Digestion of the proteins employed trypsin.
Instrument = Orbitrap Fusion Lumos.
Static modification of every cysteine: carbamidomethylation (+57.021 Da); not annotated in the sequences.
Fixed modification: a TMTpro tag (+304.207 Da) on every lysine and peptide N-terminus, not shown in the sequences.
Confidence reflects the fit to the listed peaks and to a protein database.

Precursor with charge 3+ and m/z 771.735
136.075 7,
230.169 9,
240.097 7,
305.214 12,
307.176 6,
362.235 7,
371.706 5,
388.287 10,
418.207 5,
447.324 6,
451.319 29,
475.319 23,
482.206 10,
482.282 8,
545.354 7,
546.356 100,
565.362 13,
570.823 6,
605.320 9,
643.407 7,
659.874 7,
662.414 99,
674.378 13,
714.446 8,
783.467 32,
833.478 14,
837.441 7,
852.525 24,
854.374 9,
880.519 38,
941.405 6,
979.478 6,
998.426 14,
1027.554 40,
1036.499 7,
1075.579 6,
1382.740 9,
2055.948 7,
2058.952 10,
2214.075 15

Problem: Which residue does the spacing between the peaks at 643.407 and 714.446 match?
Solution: Delta = 71.039; match: alanine (A) (residue mass 71.037).

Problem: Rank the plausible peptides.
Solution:
1. GIAPAS(+79.97)PM(+15.99)LGNAGNPNK [99%]

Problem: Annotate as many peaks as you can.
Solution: intact tag 305.214 | b1 362.235 | a2 447.324 | y1 451.319 | b2 475.319 | b3 546.356 | y2 565.362 | b4 643.407 | y3 662.414 | b5 714.446 | b6-H3PO4 783.467 | y5 833.478 | b7-H3PO4 880.519 | b8-H3PO4 1027.554 | y8 1075.579 | b12-H3PO4 1382.740

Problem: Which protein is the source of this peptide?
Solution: MAP/microtubule affinity-regulating kinase 3 (Mark3, Q03141), residues 464 to 480.